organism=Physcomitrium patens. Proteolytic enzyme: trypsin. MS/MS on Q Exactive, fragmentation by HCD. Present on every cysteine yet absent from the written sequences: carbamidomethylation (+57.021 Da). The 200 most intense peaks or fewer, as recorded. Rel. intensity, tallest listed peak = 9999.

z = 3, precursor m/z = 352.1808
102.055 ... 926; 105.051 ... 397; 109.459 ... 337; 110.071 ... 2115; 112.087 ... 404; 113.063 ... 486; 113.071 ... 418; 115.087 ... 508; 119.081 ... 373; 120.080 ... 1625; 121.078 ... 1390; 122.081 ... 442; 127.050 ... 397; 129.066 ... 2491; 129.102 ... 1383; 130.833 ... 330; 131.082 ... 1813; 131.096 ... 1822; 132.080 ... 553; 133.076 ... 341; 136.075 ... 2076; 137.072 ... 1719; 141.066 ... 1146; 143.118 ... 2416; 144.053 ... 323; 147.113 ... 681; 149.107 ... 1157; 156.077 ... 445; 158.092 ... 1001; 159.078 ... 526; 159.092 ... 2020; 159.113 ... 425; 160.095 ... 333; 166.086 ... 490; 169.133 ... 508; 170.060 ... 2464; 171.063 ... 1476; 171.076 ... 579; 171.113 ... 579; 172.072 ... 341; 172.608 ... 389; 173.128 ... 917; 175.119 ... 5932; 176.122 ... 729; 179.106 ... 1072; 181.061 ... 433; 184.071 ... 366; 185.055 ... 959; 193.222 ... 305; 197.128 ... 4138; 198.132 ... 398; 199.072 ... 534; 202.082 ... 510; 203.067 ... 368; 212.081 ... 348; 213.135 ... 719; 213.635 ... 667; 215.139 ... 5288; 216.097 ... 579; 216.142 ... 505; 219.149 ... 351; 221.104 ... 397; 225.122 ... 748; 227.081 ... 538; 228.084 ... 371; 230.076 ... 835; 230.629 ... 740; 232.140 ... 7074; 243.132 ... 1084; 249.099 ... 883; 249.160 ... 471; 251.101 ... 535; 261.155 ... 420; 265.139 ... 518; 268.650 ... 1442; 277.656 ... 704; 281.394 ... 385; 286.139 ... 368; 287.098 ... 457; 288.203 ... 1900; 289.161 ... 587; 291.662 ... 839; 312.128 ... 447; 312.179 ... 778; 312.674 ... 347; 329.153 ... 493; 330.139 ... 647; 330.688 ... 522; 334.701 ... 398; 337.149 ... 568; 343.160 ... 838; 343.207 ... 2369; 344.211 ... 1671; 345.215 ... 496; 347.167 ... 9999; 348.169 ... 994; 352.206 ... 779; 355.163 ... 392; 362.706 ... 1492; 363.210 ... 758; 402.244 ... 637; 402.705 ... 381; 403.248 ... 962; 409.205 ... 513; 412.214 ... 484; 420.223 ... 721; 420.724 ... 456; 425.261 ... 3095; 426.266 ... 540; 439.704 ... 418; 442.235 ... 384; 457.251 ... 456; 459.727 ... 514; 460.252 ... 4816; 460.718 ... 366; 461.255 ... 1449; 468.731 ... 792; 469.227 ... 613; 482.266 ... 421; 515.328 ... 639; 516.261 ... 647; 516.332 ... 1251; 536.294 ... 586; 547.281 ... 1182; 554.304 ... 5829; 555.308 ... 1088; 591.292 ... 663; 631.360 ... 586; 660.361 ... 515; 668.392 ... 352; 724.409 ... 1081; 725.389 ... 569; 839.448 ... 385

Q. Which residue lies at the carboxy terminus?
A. Arginine, written R.

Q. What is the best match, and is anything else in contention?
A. {"TNDGIEHLR": "almost certain, 99%"}

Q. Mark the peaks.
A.
immonium E: 102.055
immonium H: 110.071
immonium R-NH3: 112.087
y1-NH3: 158.092
y1: 175.119
y1 iso1: 176.122
b2-NH3: 199.072
y3 2+: 213.135
b2: 216.097
y4-H2O 2+: 268.650
y4 2+: 277.656
int(DGI): 286.139
int(NDG): 287.098
y2: 288.203
y6 2+: 362.706
y6 2+ iso1: 363.210
y7 2+: 420.223
y7 2+ iso1: 420.724
y3: 425.261
y3 iso1: 426.266
y8-NH3 2+: 468.731
y4-H2O: 536.294
y4: 554.304
y4 iso1: 555.308
y6: 724.409

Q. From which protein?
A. Plectin/eS10 N-terminal domain-containing protein (LOC112276686, A9RNA9), residues 69 to 77; the same sequence is also encoded elsewhere (other genes: 5).

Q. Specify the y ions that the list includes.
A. y1, y2, y3, y4, y6 and y7.

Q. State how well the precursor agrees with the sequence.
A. By calculation the m/z is 352.1807, which means an error of +0.2 ppm.